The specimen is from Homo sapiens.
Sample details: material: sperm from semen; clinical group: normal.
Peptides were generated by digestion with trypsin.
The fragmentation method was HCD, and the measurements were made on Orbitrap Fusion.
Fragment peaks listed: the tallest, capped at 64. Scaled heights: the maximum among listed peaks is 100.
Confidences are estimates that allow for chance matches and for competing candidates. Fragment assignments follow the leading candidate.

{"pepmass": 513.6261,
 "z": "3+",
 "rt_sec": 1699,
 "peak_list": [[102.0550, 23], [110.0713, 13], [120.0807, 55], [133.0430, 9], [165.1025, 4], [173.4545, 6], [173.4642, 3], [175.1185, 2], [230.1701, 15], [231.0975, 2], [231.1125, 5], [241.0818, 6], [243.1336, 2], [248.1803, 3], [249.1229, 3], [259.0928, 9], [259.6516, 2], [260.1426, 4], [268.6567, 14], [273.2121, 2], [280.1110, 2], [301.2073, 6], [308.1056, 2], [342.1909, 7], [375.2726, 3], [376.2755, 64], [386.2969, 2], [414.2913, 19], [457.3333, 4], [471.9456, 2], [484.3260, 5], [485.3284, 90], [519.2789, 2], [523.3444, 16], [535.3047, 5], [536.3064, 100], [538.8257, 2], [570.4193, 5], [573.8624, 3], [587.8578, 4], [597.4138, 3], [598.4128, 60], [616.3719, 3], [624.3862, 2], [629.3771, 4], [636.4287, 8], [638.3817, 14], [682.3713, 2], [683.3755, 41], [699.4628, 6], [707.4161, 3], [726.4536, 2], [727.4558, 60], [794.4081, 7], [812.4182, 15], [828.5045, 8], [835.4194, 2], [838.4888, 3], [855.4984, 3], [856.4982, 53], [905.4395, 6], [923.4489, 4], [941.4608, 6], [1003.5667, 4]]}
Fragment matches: 376.2755 is y1 +K(+229.16), 536.3064 is y2 +C(+57.02), 268.6567 is y2++, 683.3755 is y3 +F, 342.1909 is y3++, 812.4182 is y4 +E, 941.4608 is y5 +E, 301.2073 is b1 +(+229.16)-A, 414.2913 is b2 +L, 485.3284 is b3 +A, 598.4128 is b4 +I, 727.4558 is b5 +E, 856.4982 is b6 +E, 1003.5667 is b7 +F, 519.2789 is y2-NH3, 260.1426 is y2-NH3++, 794.4081 is y4-H2O, 923.4489 is y5-H2O, 838.4888 is b6-H2O, 273.2121 is a1, 386.2969 is a2, 457.3333 is a3, 570.4193 is a4, 699.4628 is a5, 828.5045 is a6, 231.0975 is int(EE-CO), 241.0818 is int(EE-H2O), 243.1336 is int(IE), 259.0928 is int(EE), 280.1110 is int(FC(+57.02)-CO), 308.1056 is int(FC(+57.02)), 102.0550 is Imm-E, 120.0807 is Imm-F, 133.0430 is Imm-C(cam), 230.1701 is cleaved tag
Leading candidate: (+229.16)-ALAIEEFC(+57.02)K(+229.16), probability 99%
Modified residues: a TMT 6/10/11-plex tag on the N-terminus, carbamidomethylation on C8 and a TMT 6/10/11-plex tag on K9; Precursor mass error: -1.0 ppm; Share of listed intensity explained: 85%; Cleavages seen: 8 of 8; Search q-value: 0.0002; Protein match: Palmitoyl-protein thioesterase ABHD10, mitochondrial (ABHD10, Q9NUJ1); Position in protein: 93-101; Precursor neutral mass: 1537.856 Da